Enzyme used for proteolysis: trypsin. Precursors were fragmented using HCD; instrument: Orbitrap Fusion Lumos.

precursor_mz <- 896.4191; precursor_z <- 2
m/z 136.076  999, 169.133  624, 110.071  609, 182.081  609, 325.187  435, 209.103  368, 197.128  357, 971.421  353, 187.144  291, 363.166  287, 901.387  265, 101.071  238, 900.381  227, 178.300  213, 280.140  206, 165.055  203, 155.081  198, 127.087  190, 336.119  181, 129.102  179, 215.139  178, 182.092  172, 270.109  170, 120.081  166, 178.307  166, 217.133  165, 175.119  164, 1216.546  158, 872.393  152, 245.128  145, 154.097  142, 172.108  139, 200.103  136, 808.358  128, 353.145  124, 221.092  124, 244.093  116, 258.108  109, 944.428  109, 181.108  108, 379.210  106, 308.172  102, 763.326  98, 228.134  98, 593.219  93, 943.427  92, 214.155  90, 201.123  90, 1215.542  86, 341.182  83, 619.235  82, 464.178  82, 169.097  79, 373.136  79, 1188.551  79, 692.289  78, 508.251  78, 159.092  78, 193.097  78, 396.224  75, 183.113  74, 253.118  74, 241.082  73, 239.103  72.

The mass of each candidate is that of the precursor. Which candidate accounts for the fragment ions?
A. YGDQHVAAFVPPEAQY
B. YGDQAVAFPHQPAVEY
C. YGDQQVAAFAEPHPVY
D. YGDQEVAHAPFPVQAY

The answer is D, YGDQEVAHAPFPVQAY.

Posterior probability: 0.99
Peaks accounted for:
- 101.07: imm(Q)
- 110.07: imm(H)
- 120.08: imm(F)
- 136.08: imm(Y)
- 182.08: y1
- 193.10: a2
- 221.09: b2
- 253.12: y2
- 280.14: AHA internal
- 308.17: VAH internal
- 325.19: PVQ internal
- 336.12: b3
- 363.17: y3-H2O
- 373.14: DQE internal
- 379.21: VAHA internal
- 396.22: PVQA internal
- 464.18: b4
- 593.22: b5
- 692.29: b6
- 763.33: b7
- 872.39: a8
- 900.38: b8
- 943.43: a9
- 944.43: a9+i
- 971.42: b9
- 1215.54: b11